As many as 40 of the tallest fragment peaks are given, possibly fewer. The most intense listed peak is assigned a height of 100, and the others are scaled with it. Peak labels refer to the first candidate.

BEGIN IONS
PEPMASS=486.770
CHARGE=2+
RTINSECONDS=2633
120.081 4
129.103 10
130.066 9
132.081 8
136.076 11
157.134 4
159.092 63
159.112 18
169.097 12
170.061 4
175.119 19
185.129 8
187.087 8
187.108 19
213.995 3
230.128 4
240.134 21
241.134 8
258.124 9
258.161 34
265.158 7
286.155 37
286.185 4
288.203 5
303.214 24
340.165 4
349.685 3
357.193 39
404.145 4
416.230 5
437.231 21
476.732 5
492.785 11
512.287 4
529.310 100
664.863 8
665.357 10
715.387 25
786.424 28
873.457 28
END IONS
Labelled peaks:
175.119: y1
303.214: y2
529.310: y4
265.158: y4^2+
715.387: y5
786.424: y6
873.457: y7
437.231: y7^2+
187.108: b2
286.185: y2-NH3
512.287: y4-NH3
349.685: y5-NH3^2+
169.097: b2-H2O
240.134: b3-H2O
159.112: a2
230.128: int(AW-CO)
258.124: int(AW)
159.092: imm W
Assignment: VSAWPEKR
Assignment confidence: 0.90
Share of listed intensity explained: 63%; Protein match: Cytosolic non-specific dipeptidase (CNDP2, Q96KP4); Protein positions: 31-38; Order taken from the database: P5-E6

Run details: Organism of origin: Homo sapiens. The fragments were produced by HCD.